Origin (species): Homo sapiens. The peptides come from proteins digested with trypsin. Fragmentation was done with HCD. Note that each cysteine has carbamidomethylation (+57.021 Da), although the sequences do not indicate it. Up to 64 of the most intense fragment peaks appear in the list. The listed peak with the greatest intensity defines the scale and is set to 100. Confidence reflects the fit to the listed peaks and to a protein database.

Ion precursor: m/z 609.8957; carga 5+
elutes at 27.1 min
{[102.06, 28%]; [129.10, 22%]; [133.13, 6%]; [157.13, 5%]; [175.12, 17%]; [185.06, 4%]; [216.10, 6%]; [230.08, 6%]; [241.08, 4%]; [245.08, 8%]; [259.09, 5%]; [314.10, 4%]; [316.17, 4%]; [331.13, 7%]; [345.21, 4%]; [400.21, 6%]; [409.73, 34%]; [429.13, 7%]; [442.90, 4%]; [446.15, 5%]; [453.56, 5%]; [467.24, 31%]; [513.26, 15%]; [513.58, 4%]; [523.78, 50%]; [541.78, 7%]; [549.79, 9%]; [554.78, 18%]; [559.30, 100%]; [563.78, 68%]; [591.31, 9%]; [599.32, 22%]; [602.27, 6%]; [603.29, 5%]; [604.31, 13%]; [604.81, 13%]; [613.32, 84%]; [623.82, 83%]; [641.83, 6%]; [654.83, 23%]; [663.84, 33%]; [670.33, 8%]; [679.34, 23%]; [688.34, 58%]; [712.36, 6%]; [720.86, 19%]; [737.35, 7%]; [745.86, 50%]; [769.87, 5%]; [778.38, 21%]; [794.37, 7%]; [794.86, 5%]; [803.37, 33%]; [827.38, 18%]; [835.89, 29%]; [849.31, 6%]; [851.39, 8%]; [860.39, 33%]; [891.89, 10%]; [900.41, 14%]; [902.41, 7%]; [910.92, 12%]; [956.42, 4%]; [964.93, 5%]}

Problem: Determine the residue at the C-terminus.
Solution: R (arginine).

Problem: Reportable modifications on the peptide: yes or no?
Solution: Modifications to report: none.

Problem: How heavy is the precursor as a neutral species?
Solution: 3044.442 Da, which is the difference m/z − 1.00728 multiplied by 5.

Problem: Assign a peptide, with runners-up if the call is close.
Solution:
1. KASNGNARPETVTNDDEEALDEETKRR, probability 99%

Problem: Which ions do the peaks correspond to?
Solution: imm E at 102.06, y1 at 175.12, int(TN) at 216.10, int(ND) at 230.08, int(EE-H2O) at 241.08, int(DE) at 245.08, int(EE) at 259.09, int(TND) at 331.13, y5++ at 345.21, b8++ at 400.21, y6++ at 409.73, b13+++ at 442.90, int(TNDD) at 446.15, y7++ at 467.24, b10++ at 513.26, y8++ at 523.78, b11-H2O++ at 554.78, y9++ at 559.30, b11++ at 563.78, b12-H2O++ at 604.31, b12-H2O++ iso1 at 604.81, b12++ at 613.32, y10++ at 623.82, b13-H2O++ at 654.83, b13++ at 663.84, y11-H2O++ at 679.34, y11++ at 688.34, b14++ at 720.86, y12-NH3++ at 737.35, y12++ at 745.86, b15-NH3++ at 769.87, b15++ at 778.38, y13-H2O++ at 794.37, y13-NH3++ at 794.86, y13++ at 803.37, b16-NH3++ at 827.38, b16++ at 835.89, y14-H2O++ at 851.39, y14++ at 860.39, b17-NH3++ at 891.89, b17++ at 900.41, y15-NH3++ at 902.41, y15++ at 910.92, b18-NH3++ at 956.42, b18++ at 964.93

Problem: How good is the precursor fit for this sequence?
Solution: +0.9 ppm, based on a calculated m/z of 609.8952.

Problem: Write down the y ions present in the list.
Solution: y1, y5, y6, y7, y8, y9, y10, y11, y12, y13, y14 and y15.